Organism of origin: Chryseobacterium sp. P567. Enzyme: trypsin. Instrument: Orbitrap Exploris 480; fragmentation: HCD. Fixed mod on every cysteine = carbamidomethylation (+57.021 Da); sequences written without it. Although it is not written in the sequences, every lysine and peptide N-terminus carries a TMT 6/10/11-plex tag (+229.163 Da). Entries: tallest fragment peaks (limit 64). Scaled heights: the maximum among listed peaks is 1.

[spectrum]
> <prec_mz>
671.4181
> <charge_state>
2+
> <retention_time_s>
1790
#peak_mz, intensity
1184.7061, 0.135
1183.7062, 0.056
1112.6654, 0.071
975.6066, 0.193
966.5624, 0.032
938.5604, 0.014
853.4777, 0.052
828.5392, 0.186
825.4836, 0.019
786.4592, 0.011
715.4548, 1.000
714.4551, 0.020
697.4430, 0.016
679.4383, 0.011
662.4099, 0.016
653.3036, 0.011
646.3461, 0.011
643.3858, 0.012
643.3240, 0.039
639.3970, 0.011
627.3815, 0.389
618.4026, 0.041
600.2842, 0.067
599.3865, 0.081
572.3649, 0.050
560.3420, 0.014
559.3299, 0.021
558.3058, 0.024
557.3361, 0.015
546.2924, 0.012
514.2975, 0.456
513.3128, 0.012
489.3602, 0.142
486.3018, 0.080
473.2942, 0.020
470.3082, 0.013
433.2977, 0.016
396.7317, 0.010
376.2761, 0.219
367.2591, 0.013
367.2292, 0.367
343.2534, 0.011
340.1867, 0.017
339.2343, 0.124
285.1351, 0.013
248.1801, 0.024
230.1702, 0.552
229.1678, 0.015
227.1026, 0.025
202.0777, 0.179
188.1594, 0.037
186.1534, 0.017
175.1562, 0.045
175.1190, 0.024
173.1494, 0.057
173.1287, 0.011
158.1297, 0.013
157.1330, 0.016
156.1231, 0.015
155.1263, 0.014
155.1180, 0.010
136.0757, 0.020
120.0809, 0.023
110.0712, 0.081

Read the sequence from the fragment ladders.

The precursor's neutral mass is 1340.822 Da, given m/z 671.4181 and charge 2+.

From a start of water plus a proton (19.018), the y ions read from the C-terminal end:
y1 376.2761: +357.2583 = K(+229.16)
y2 489.3602: +113.0841 = L/I
y3 618.4026: +129.0424 = E
y4 715.4548: +97.0522 = P
y5 828.5392: +113.0844 = L/I
y6 975.6066: +147.0674 = F
MH+ minus the last y ion: 366.22 = H with the terminal +229.16

The b ions, taken from the N-terminus, build up from a proton (1.007):
b1 367.2292: +366.2219 = H with the terminal +229.16
b2 514.2975: +147.0683 = F
b3 627.3815: +113.0840 = L/I
b5 853.4777: +226.0962 = tentatively E + P, order unknown
b6 966.5624: +113.0847 = L/I
Last b ion to whole peptide (MH+, less water): 357.26 = K(+229.16)

Sequence matched: HFIPEIK (theoretical mass 1340.822 Da). The steps do not tell L from I, so the letters chosen there are not shown by the ladders.

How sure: near certain
Labelled peaks:
110.0712 → immonium H
120.0809 → immonium F
227.1026 → PE internal
230.1702 → cleaved tag
339.2343 → a1
340.1867 → IPE internal
367.2292 → b1
376.2761 → y1
486.3018 → a2
489.3602 → y2
514.2975 → b2
599.3865 → a3
618.4026 → y3
627.3815 → b3
662.4099 → precursor-H2O++
697.4430 → y4-H2O
715.4548 → y4
825.4836 → a5
828.5392 → y5
853.4777 → b5
938.5604 → a6
966.5624 → b6
975.6066 → y6